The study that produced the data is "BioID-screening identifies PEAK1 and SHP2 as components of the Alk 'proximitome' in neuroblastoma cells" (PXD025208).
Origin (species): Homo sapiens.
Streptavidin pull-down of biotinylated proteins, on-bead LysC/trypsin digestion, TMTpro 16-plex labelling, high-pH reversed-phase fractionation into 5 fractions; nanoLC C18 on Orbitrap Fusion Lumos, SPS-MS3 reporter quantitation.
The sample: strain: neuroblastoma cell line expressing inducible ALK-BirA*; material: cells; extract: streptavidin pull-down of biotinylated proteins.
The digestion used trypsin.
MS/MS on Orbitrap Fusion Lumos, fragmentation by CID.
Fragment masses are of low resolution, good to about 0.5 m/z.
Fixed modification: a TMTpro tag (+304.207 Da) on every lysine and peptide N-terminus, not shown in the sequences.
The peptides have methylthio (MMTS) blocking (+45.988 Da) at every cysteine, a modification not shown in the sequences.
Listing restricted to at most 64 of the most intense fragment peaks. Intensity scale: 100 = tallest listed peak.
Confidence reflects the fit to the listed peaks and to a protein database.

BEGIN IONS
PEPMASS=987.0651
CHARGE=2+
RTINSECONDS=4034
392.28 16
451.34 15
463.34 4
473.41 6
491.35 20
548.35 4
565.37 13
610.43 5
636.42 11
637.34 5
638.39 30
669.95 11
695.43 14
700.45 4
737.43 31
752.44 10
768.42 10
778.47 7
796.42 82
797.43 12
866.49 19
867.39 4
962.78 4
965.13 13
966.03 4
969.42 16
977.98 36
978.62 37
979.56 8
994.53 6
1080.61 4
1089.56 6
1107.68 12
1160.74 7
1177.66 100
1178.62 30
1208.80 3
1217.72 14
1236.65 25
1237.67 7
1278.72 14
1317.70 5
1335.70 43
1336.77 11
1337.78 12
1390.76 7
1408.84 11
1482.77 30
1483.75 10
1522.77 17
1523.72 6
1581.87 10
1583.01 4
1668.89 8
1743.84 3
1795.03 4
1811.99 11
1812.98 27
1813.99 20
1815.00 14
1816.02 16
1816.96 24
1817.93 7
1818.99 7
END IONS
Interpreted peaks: {"392.28": "b1", "451.34": "y1", "463.34": "a2", "473.41": "b2-H2O", "491.35": "b2", "548.35": "y2-NH3", "565.37": "y2", "610.43": "a3", "636.42": "y3", "637.34": "y3 M+1", "638.39": "b3", "695.43": "b4", "737.43": "y4", "768.42": "a5", "778.47": "b5-H2O", "796.42": "b5", "797.43": "b5 M+1", "866.49": "y5", "867.39": "y5 M+1", "977.98": "p-H2O++", "994.53": "b7", "1080.61": "y7", "1089.56": "b8-H2O", "1107.68": "b8", "1160.74": "y8-NH3", "1177.66": "y8", "1178.62": "y8 M+1", "1236.65": "b9", "1237.67": "b9 M+1", "1278.72": "y9", "1317.70": "y10-H2O", "1335.70": "y10", "1336.77": "y10 M+1", "1337.78": "b10", "1390.76": "b11-H2O", "1408.84": "b11", "1482.77": "y11", "1483.75": "y11 M+1", "1522.77": "b12", "1523.72": "b12 M+1", "1581.87": "y12", "1583.01": "y12 M+1"}
Interpretation: SVFGTPTLETANK
Reliability: 0.99
Chemical formula: C76[13C]14H147N17[15N]4O27; Explained intensity: 73%; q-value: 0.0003; Measured neutral mass: 1972.116 Da; Order taken from the database: none